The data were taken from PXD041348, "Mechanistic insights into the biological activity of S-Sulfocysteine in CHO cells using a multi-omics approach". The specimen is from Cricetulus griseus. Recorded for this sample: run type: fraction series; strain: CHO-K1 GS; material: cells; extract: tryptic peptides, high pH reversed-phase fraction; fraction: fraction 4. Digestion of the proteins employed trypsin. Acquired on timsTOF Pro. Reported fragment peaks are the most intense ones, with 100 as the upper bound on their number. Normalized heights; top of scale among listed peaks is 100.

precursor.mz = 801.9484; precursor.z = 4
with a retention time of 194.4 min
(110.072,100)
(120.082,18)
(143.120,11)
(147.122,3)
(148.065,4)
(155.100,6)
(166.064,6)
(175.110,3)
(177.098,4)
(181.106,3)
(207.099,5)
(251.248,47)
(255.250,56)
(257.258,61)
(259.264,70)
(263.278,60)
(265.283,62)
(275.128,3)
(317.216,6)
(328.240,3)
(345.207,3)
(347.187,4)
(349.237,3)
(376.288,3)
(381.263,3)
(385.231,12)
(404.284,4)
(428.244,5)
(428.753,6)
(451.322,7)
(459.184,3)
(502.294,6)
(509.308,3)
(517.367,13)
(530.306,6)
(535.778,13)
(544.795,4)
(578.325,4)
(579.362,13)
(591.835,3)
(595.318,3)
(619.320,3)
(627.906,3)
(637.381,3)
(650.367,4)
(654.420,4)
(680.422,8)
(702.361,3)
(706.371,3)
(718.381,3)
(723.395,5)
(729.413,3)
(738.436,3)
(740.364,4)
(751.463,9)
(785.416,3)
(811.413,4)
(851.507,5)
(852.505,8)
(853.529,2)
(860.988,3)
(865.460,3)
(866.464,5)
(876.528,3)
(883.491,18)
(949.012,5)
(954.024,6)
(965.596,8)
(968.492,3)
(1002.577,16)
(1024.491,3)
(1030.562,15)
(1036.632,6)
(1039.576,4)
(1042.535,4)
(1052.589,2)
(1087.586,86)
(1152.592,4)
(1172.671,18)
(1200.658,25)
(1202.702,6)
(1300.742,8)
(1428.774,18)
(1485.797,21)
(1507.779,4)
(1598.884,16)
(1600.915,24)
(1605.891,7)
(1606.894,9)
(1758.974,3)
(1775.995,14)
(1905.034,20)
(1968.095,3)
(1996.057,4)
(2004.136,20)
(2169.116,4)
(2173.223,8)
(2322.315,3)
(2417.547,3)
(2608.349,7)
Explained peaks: y1+ +K(+304.21) = 451.322, y3+ +TQ = 680.422, y4+ +A = 751.463, y5+ +T = 852.505, y6+ +I = 965.596, y7+ +A = 1036.632, y12+ = 1605.891, y14+ +GL = 1775.995, y15+ +E = 1905.034, y16+ +V = 2004.136, y16++ = 1002.577, b1+ +(+304.21)-V = 404.284, b2+ +I = 517.367, b3+ +H = 654.420, b4++ +D = 385.231, b5+ +N = 883.491, b6+ +F = 1030.562, b7+ +G = 1087.586, b8+ +I = 1200.658, b9++ +V = 650.367, b10+ +E = 1428.774, b11+ +G = 1485.797, b12+ +L = 1598.884, b13++ +M = 865.460, b17+++ = 723.395, y11-NH3++ = 729.413, y14-NH3+ = 1758.974, b5-NH3+ = 866.464, b7-NH3++ = 535.778, b8-H2O++ = 591.835, b10-NH3++ = 706.371, b22-NH3+ = 2608.349, a1+ = 376.288, a8+ = 1172.671, immonium H = 110.072, immonium F = 120.082, y12+ iso1 = 1606.894
Call: (+304.21)-VIHDNFGIVEGLMTTVHAITATQK(+304.21) picked at isotope +1 90%
Chemical formula: C131[13C]14H237N33[15N]4O41S | Theoretical neutral mass: 3202.7669 Da | Share of listed intensity explained: 47% | Neutral mass: 3203.764 Da (M+1 peak) | Residues whose order the peaks leave open: T14-H17, T22-Q23